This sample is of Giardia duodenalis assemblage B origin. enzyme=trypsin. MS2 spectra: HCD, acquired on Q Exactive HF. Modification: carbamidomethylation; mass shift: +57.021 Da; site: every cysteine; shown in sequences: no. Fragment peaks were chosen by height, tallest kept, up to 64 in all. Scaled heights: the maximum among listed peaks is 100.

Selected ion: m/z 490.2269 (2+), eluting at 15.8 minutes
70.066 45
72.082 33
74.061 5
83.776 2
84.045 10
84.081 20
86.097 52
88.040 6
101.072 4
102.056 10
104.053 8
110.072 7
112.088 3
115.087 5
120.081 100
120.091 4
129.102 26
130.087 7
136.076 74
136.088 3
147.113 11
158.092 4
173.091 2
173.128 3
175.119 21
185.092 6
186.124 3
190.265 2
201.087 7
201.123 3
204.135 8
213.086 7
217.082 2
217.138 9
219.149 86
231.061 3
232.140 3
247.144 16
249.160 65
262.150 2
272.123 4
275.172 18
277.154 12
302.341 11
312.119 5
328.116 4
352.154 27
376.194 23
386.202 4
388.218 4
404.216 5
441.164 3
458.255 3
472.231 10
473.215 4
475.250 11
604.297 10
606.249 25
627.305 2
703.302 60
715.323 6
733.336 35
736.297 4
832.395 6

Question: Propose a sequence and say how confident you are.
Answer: YLPDDGSGR [secure]

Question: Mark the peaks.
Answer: 175.119: y1; 232.140: y2; 376.194: y4; 606.249: y6; 703.302: y7; 352.154: y7^2; 277.154: b2; 158.092: y1-NH3; 473.215: y5-H2O; 249.160: a2; 185.092: int(PD-CO); 213.086: int(PD); 231.061: int(DD); 328.116: int(PDD); 70.066: imm(P); 86.097: imm(L/I); 88.040: imm(D); 112.088: imm(R-NH3); 136.076: imm(Y)
Further peaks fit a co-eluting peptide: FVEEAEAGK (2+), giving 147.113: y1; 204.135: y2; 247.144: b2; 275.172: y3; 404.216: y4; 475.250: y5; 604.297: y6; 733.336: y7